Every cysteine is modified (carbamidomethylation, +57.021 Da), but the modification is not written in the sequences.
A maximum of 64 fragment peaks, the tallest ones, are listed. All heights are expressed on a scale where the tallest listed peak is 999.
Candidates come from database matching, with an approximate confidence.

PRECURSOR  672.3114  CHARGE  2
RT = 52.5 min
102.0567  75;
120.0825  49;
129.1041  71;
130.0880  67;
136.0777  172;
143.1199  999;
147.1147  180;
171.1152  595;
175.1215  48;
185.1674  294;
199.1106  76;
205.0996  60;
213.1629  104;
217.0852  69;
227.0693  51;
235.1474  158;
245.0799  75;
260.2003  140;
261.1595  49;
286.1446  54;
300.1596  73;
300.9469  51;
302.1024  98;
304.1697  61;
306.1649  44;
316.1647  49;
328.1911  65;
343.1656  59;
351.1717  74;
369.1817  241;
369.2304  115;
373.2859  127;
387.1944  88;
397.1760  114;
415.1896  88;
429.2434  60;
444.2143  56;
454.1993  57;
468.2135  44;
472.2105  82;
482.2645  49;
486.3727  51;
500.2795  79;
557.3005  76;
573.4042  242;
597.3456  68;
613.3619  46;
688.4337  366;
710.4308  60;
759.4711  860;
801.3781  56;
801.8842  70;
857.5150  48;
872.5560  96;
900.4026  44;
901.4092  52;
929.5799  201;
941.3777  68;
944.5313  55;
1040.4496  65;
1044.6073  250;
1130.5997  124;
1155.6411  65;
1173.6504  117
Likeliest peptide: FGVVEFDEN[+0.9840]MR, 0.50; another sequence or form, 0.50
Labelled peaks: 102.0567 immonium E; 120.0825 immonium F; 175.1215 y1; 205.0996 b2; 304.1697 b3; 306.1649 y2; 941.3777 y7; 1040.4496 y8

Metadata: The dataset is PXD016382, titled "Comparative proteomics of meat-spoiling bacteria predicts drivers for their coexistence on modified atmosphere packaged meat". The digesting enzyme was trypsin. Acquired on Q Exactive HF-X with HCD.